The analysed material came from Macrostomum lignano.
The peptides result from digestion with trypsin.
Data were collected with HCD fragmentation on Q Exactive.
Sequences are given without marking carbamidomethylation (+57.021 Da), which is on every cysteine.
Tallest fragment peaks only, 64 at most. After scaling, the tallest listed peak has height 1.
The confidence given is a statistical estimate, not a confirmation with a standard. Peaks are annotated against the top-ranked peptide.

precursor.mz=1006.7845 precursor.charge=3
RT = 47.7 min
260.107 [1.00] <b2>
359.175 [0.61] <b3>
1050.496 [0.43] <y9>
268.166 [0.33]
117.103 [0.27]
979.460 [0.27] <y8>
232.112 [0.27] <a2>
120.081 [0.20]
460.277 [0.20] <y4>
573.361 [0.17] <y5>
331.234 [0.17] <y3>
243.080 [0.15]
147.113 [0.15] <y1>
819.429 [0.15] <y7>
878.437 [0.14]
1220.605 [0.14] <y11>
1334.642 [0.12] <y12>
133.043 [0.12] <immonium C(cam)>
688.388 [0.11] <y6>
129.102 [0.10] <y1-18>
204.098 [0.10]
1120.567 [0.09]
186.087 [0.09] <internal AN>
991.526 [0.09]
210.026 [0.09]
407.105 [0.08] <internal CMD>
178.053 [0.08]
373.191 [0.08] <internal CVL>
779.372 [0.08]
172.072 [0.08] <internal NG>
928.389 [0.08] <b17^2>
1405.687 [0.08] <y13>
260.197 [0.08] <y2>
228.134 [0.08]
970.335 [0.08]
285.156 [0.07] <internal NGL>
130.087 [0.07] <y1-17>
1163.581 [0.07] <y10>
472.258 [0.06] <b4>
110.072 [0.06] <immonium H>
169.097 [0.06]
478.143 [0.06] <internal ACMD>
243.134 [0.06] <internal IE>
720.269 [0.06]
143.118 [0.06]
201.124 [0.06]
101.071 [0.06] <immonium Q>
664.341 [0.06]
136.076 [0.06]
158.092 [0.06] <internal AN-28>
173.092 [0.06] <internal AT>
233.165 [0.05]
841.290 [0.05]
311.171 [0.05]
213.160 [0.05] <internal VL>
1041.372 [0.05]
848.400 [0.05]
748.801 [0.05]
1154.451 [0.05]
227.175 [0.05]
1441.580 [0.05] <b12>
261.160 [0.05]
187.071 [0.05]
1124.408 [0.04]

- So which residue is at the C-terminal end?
  Lysine, symbol K.

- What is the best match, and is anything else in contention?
  VCVLGDQQHCDEATANGLACMDIEALK - almost certain

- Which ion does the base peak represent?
  Ion: b2. m/z: 260.107. Corresponds to the first 2 residues (VC), charge 1+.

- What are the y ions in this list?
  y1, y2, y3, y4, y5, y6, y7, y8, y9, y10, y11, y12 and y13.